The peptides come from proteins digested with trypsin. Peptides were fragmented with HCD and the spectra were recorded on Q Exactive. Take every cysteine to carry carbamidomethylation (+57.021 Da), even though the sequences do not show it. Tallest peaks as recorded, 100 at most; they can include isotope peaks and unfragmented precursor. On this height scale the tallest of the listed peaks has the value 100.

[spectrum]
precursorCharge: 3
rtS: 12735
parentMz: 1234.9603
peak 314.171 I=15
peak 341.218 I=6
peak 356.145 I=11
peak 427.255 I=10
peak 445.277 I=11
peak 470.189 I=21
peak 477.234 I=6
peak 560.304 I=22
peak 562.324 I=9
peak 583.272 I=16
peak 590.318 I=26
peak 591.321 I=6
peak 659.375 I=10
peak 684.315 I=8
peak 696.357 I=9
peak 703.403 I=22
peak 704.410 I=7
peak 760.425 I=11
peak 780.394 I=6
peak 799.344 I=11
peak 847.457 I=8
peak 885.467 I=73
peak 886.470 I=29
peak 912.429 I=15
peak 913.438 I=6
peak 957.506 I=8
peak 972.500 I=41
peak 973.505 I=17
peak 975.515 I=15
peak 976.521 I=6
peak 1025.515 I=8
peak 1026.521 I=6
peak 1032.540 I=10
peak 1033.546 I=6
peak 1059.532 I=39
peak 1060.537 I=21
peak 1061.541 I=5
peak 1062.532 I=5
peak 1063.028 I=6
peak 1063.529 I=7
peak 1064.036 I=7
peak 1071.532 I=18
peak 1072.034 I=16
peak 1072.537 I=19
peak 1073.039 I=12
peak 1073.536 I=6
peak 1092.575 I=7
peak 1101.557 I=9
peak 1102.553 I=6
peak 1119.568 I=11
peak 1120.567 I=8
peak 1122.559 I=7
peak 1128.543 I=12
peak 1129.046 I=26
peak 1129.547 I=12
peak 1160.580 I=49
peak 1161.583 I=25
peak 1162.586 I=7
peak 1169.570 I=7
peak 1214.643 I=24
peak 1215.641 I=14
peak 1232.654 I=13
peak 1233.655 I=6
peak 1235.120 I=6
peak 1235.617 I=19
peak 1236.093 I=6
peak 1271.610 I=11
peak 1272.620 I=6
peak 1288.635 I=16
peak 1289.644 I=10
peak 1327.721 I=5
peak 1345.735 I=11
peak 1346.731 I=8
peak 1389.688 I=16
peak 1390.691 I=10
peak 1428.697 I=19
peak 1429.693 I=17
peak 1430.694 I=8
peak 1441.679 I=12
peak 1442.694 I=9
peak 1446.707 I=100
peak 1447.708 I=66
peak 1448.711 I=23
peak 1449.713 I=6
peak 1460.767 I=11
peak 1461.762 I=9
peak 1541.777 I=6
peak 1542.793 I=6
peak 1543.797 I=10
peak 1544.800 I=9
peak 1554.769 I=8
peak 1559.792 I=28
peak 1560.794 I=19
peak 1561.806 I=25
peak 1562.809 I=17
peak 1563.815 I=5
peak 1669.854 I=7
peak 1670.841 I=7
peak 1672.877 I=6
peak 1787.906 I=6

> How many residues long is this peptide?
The peptide has 35 residues.

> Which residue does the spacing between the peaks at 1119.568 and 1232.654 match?
The separation is 113.086, consistent with leucine or isoleucine (L/I) at residue mass 113.084.

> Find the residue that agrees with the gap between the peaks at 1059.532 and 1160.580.
With a residue mass of 101.048, threonine (T) matches the gap of 101.048.

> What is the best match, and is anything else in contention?
LAELYLGSQGSILDTPEENLIGTQTSSPEVDNLAK
How sure: 99%

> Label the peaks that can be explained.
314.171 is b3+; 341.218 is int NLI; 356.145 is int PEE; 427.255 is b4+; 445.277 is y4+; 470.189 is int PEEN; 477.234 is int AELY; 560.304 is y5+; 562.324 is a5+; 583.272 is int PEENL; 590.318 is b5+; 591.321 is b5+ isotope; 659.375 is y6+; 696.357 is int PEENLI; 703.403 is b6+; 704.410 is b6+ isotope; 760.425 is b7+; 780.394 is y15++; 847.457 is b8+; 885.467 is y8+; 886.470 is y8+ isotope; 957.506 is b9-H2O+; 972.500 is y9+; 973.505 is y9+ isotope; 975.515 is b9+; 976.521 is b9+ isotope; 1032.540 is b10+; 1033.546 is b10+ isotope; 1059.532 is y10+; 1060.537 is y10+ isotope; 1061.541 is y10+ 2nd isotope; 1071.532 is y20++; 1072.034 is y20++ isotope; 1072.537 is y20++ 2nd isotope; 1073.039 is y20++ 3rd isotope; 1101.557 is b11-H2O+; 1102.553 is b11-H2O+ isotope; 1119.568 is b11+; 1120.567 is b11+ isotope; 1160.580 is y11+; 1161.583 is y11+ isotope; 1162.586 is y11+ 2nd isotope; 1214.643 is b12-H2O+; 1215.641 is b12-H2O+ isotope; 1232.654 is b12+; 1233.655 is b12+ isotope; 1271.610 is y12-NH3+; 1272.620 is y12-NH3+ isotope; 1288.635 is y12+; 1289.644 is y12+ isotope; 1327.721 is b13-H2O+; 1345.735 is b13+; 1346.731 is b13+ isotope; 1389.688 is y13+; 1390.691 is y13+ isotope; 1428.697 is y27++; 1446.707 is y14+; 1447.708 is y14+ isotope; 1448.711 is y14+ 2nd isotope; 1449.713 is y14+ 3rd isotope; 1460.767 is b14+; 1461.762 is b14+ isotope; 1541.777 is y15-H2O+; 1542.793 is y15-H2O+ isotope; 1543.797 is b15-H2O+; 1544.800 is b15-H2O+ isotope; 1559.792 is y15+; 1560.794 is y15+ isotope; 1561.806 is b15+; 1562.809 is b15+ isotope; 1563.815 is b15+ 2nd isotope; 1672.877 is y16+; 1787.906 is b17+

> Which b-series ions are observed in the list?
b3, b4, b5, b6, b7, b8, b9, b10, b11, b12, b13, b14, b15 and b17.

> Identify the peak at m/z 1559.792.
Assignment for m/z 1559.792: y15+, i.e. the last 15 residues (IGTQTSSPEVDNLAK), charge 1+.